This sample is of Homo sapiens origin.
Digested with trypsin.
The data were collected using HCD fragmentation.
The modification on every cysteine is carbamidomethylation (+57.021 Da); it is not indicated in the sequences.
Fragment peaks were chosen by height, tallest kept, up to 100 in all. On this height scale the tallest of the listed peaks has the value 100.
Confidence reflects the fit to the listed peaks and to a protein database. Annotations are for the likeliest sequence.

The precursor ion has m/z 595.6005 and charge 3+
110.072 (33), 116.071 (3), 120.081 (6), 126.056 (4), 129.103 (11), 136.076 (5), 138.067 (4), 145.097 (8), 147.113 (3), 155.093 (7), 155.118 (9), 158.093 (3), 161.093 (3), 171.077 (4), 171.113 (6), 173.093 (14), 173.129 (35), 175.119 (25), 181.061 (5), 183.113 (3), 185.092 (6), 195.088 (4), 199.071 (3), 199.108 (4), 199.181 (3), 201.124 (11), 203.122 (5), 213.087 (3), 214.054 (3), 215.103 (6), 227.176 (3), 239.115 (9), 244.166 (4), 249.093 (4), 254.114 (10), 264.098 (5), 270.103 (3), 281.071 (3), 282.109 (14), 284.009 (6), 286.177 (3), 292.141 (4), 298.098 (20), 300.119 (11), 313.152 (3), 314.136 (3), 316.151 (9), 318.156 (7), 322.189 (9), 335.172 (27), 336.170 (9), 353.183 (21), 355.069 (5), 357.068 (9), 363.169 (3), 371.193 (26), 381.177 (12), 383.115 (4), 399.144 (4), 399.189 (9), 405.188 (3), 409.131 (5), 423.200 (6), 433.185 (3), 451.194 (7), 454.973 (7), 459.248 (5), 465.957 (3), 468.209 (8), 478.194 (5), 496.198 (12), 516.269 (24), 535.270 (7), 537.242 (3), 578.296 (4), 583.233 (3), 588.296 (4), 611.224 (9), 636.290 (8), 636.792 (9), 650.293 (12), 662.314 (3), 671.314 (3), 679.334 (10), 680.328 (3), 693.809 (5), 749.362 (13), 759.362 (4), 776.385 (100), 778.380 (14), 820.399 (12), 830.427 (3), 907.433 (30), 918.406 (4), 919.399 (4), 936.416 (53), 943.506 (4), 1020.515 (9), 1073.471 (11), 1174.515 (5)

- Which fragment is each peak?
  175.119 is y1; 322.189 is y2; 459.248 is y3; 516.269 is y4; 679.334 is y5; 776.385 is y6; 936.416 is y7; 1073.471 is y8; 537.242 is y8^2; 1174.515 is y9; 636.290 is y10^2; 693.809 is y11^2; 199.071 is b2; 300.119 is b3; 399.189 is b4; 158.093 is y1-17; 759.362 is y6-17; 181.061 is b2-18; 282.109 is b3-18; 381.177 is b4-18; 171.077 is a2; 371.193 is a4; 171.113 is int. PT-28; 173.129 is int. TV-28; 183.113 is int. TV-18; 185.092 is int. DP-28; 195.088 is int. GH; 199.108 is int. PT; 201.124 is int. TV; 213.087 is int. DP; 215.103 is int. VD; 239.115 is int. TH; 270.103 is int. HC-28; 298.098 is int. HC; 314.136 is int. DPT; 316.151 is int. TVD; 318.156 is int. PTH-18; 336.170 is int. PTH; 399.144 is int. THC; 451.194 is int. DPTH; 496.198 is int. PTHC; 110.072 is Imm-H; 120.081 is Imm-F; 136.076 is Imm-Y; 636.792 is y10^2 M+1

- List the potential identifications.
  [-17.0265]-QSTVDPTHCPYGHFR (confidence 99%)

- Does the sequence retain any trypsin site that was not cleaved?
  Count: 0.

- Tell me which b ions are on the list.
  b2, b3 and b4.